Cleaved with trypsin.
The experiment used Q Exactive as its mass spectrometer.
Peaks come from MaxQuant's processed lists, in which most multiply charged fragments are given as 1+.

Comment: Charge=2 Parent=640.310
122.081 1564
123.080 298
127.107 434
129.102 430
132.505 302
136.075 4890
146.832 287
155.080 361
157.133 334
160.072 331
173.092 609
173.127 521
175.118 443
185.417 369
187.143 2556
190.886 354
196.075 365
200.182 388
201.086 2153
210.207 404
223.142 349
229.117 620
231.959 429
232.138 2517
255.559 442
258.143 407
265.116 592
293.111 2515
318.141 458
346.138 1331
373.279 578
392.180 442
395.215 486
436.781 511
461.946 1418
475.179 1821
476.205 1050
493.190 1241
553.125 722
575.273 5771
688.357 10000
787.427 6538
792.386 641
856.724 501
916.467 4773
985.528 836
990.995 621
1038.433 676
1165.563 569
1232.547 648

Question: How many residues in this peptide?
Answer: 11 residues long.

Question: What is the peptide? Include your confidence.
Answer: EAYEVIVEDGR
ID confidence: secure, 99%

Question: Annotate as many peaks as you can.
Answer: y1 +R = 175.118 | y2 +G = 232.138 | y4 +ED = 476.205 | y5 +V = 575.273 | y6 +I = 688.357 | y7 +V = 787.427 | y8 +E = 916.467 | b2 +EA = 201.086 | b4 +YE = 493.190 | b3-H2O = 346.138 | b4-H2O = 475.179 | a2 = 173.092 | internal-EV = 229.117 | internal-YE-CO = 265.116 | internal-YE = 293.111 | internal-YEV = 392.180 | imm. Y = 136.075